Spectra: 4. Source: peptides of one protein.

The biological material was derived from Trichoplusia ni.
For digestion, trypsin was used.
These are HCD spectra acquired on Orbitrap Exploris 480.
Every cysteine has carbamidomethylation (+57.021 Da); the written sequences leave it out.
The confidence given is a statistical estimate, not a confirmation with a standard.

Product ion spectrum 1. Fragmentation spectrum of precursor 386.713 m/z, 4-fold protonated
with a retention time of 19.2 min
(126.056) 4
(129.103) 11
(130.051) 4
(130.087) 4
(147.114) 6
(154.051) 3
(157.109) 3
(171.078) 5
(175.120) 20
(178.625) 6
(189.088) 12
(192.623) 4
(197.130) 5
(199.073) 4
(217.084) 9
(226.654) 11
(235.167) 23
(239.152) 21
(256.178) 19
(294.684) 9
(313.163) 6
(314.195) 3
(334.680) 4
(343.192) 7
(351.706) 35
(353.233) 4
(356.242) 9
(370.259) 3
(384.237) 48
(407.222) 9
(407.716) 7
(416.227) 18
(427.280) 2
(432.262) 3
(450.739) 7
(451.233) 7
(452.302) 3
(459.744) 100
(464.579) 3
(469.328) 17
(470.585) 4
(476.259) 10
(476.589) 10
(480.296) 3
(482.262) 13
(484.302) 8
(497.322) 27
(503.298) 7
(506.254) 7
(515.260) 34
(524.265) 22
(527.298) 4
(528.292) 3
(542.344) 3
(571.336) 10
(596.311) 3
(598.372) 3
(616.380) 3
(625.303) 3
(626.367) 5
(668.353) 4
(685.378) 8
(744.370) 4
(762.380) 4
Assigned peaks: 175.120 [y(1) +R], 294.684 [y(5)²⁺], 351.706 [y(6)²⁺ +N], 416.227 [y(7)²⁺ +E], 459.744 [y(8)²⁺ +S], 524.265 [y(9)²⁺ +E], 482.262 [y(12)³⁺ +RQL], 256.178 [b(2) +VR], 384.237 [b(3) +Q], 192.623 [b(3)²⁺], 497.322 [b(4) +L], 626.367 [b(5) +E], 157.109 [y(1)-H2O], 314.195 [y(2)-NH3], 427.280 [y(3)-NH3], 484.302 [y(4)-NH3], 571.336 [y(5)-NH3], 685.378 [y(6)-NH3], 343.192 [y(6)-NH3²⁺], 407.222 [y(7)-H2O²⁺], 407.716 [y(7)-NH3²⁺], 450.739 [y(8)-H2O²⁺], 451.233 [y(8)-NH3²⁺], 515.260 [y(9)-H2O²⁺], 239.152 [b(2)-NH3], 480.296 [b(4)-NH3], 356.242 [a(3)], 469.328 [a(4)], 598.372 [a(5)], 189.088 [internal-ES-CO], 199.073 [internal-ES-H2O], 217.084 [internal-ES], 527.298 [internal-RQLE]
Shortlist:
  VRQLESENSGLRR - confident, 99%

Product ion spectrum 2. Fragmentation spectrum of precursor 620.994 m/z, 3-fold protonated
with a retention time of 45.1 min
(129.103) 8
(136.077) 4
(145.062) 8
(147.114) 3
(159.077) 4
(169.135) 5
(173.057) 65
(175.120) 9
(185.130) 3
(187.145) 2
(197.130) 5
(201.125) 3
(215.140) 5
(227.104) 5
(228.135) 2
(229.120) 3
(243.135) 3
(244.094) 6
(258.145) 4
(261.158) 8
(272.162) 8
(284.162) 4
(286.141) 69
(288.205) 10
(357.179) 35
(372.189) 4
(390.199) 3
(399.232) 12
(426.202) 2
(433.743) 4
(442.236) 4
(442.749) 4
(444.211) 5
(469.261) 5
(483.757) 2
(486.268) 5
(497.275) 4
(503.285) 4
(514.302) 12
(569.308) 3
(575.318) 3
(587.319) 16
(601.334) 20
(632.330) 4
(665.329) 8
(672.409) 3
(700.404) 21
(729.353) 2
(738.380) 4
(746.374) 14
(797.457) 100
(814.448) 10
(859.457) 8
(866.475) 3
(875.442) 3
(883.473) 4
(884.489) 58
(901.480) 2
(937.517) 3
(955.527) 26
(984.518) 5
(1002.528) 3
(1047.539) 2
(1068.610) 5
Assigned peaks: 147.114 [y(1) +K], 261.158 [y(2) +N], 390.199 [y(3) +E], 503.285 [y(4) +L], 632.330 [y(5) +E], 746.374 [y(6) +N], 859.457 [y(7) +L], 1047.539 [y(9) +ST], 486.268 [b(4)], 587.319 [b(5) +T], 700.404 [b(6) +L], 814.448 [b(7) +N], 901.480 [b(8) +S], 1002.528 [b(9) +T], 129.103 [y(1)-H2O], 372.189 [y(3)-H2O], 729.353 [y(6)-NH3], 569.308 [b(5)-H2O], 883.473 [b(8)-H2O], 442.236 [b(8)-H2O²⁺], 984.518 [b(9)-H2O], 672.409 [a(6)]
Shortlist:
  TRIDTLNSTLNELENK - confident, 99%

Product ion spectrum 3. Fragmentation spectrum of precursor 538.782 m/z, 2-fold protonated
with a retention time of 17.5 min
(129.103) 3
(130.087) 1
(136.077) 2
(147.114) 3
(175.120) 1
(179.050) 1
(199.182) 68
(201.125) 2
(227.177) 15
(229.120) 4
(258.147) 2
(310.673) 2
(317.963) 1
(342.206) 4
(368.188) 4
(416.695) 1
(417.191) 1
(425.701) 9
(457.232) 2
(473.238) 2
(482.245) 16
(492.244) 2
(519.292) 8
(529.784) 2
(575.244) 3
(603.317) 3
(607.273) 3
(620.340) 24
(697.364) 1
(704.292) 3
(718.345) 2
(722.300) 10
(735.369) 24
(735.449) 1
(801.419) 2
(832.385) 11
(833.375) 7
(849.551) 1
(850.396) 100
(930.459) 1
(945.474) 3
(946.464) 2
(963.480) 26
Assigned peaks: 147.114 [y(1) +K], 519.292 [y(4) +SRE], 620.340 [y(5) +T], 310.673 [y(5)²⁺], 735.369 [y(6) +D], 368.188 [y(6)²⁺], 850.396 [y(7) +D], 425.701 [y(7)²⁺], 963.480 [y(8) +L], 482.245 [y(8)²⁺], 227.177 [b(2) +LL], 342.206 [b(3) +D], 457.232 [b(4) +D], 801.419 [b(7) +TSR], 930.459 [b(8) +E], 129.103 [y(1)-H2O], 130.087 [y(1)-NH3], 258.147 [y(2)-H2O], 603.317 [y(5)-NH3], 718.345 [y(6)-NH3], 832.385 [y(7)-H2O], 833.375 [y(7)-NH3], 416.695 [y(7)-H2O²⁺], 417.191 [y(7)-NH3²⁺], 945.474 [y(8)-H2O], 473.238 [y(8)-H2O²⁺], 199.182 [a(2)], 529.784 [precursor-H2O²⁺], 201.125 [internal-LD-CO], 229.120 [internal-LD]
Shortlist:
  LLDDTSREK - confident, 99%

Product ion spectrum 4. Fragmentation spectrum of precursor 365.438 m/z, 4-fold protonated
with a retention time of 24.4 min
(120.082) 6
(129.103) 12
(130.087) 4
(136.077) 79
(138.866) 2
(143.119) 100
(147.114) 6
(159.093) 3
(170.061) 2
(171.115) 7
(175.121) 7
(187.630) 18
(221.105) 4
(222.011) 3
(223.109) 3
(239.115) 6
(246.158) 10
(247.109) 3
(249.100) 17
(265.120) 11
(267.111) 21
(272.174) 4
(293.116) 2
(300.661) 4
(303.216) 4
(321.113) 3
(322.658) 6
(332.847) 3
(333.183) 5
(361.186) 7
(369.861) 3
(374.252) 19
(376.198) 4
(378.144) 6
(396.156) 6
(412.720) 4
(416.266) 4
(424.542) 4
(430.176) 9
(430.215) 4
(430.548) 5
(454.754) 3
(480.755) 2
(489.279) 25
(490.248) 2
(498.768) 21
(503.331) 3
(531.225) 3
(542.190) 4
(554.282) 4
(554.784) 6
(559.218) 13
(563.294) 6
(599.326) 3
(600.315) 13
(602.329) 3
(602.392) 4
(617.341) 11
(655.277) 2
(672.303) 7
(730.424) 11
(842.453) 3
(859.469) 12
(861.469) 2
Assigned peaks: 147.114 [y(1) +K], 303.216 [y(2) +R], 374.252 [y(3) +A], 187.630 [y(3)²⁺], 489.279 [y(4) +D], 617.341 [y(5) +Q], 730.424 [y(6) +L], 859.469 [y(7) +E], 498.768 [y(8)²⁺ +H], 332.847 [y(8)³⁺], 563.294 [y(9)²⁺ +E], 430.215 [y(10)³⁺ +Y], 171.115 [b(2) +GI], 129.103 [y(1)-H2O], 130.087 [y(1)-NH3], 599.326 [y(5)-H2O], 600.315 [y(5)-NH3], 300.661 [y(5)-NH3²⁺], 554.282 [y(9)-H2O²⁺], 143.119 [a(2)], 361.186 [precursor-NH3⁴⁺], 239.115 [internal-EH-CO], 249.100 [internal-EH-H2O], 265.120 [internal-YE-CO], 267.111 [internal-EH], 293.116 [internal-YE], 378.144 [internal-EHE-H2O], 396.156 [internal-EHE], 430.176 [internal-YEH], 559.218 [internal-YEHE], 136.077 [Y immonium], 430.548 [y(10)³⁺ M+1]
Shortlist:
  GIYEHELQDARK - confident, 99%

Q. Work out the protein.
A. Lamin-C-like (LOC113501742, A0A7E5WDM1).

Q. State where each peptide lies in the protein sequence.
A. VRQLESENSGLRR (74-86), GIYEHELQDARK (104-115), LLDDTSREK (116-124), TRIDTLNSTLNELENK (322-337).

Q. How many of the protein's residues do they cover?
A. 50 out of 614 residues (8%).